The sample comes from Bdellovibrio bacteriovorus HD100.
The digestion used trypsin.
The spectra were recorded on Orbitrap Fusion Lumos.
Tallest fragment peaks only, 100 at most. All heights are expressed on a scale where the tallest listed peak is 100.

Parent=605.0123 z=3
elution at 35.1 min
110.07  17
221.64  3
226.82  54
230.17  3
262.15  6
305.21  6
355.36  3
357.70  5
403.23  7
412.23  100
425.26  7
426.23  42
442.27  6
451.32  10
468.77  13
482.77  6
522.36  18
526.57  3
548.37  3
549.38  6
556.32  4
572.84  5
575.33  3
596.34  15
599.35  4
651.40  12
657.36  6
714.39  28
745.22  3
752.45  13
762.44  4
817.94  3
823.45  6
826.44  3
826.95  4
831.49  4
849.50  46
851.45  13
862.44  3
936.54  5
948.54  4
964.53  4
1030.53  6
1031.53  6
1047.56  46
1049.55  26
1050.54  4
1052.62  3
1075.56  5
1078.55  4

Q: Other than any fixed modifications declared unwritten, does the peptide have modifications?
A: Yes (a TMTpro tag on the N-terminus and a TMTpro tag on K12).

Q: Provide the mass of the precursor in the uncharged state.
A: 1812.015 Da, obtained as 3 × (m/z − 1.00728).

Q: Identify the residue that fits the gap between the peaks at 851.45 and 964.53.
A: Difference 113.08, in line with leucine or isoleucine (L/I) (residue mass 113.08).

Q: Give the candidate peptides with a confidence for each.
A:
* (+304.21)-HGGTGHLPTEAK(+304.21)	very high, 99%

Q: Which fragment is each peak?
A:
451.32: y1
522.36: y2
651.40: y3
752.45: y4
849.50: y5
425.26: y5^2
442.27: b1
221.64: b1^2
556.32: b3
657.36: b4
714.39: b5
357.70: b5^2
851.45: b6
426.23: b6^2
964.53: b7
482.77: b7^2
831.49: y5-H2O
823.45: a6
936.54: a7
110.07: H immonium
305.21: cleaved tag

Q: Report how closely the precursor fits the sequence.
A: The error is +0.6 ppm, given a calculated m/z of 605.0119.

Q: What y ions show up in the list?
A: y1, y2, y3, y4 and y5.